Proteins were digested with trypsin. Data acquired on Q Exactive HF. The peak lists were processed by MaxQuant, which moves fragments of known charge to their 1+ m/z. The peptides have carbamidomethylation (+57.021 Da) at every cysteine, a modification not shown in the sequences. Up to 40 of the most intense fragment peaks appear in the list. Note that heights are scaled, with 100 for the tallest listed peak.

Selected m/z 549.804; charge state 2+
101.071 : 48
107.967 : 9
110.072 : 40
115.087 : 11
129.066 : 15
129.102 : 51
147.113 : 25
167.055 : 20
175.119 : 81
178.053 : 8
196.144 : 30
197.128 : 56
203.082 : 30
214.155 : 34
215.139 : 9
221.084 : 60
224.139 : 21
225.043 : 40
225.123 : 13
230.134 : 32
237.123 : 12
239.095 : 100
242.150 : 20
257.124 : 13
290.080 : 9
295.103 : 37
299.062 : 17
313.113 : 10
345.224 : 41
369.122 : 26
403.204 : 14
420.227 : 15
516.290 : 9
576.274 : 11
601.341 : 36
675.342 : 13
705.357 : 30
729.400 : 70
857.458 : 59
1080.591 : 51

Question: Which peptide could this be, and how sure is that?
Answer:
* QLQQQQGLR 99%

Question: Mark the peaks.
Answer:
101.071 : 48 a1+
107.967 : 9 none
110.072 : 40 none
115.087 : 11 none
129.066 : 15 none
129.102 : 51 none
147.113 : 25 none
167.055 : 20 none
175.119 : 81 y1+
178.053 : 8 none
196.144 : 30 none
197.128 : 56 none
203.082 : 30 none
214.155 : 34 a2+
215.139 : 9 none
221.084 : 60 none
224.139 : 21 b2-H2O+
225.043 : 40 none
225.123 : 13 b2-NH3+
230.134 : 32 none
237.123 : 12 none
239.095 : 100 none
242.150 : 20 b2+
257.124 : 13 none
290.080 : 9 none
295.103 : 37 none
299.062 : 17 none
313.113 : 10 none
345.224 : 41 y3+
369.122 : 26 none
403.204 : 14 none
420.227 : 15 none
516.290 : 9 none
576.274 : 11 none
601.341 : 36 y5+
675.342 : 13 none
705.357 : 30 none
729.400 : 70 y6+
857.458 : 59 y7+
1080.591 : 51 none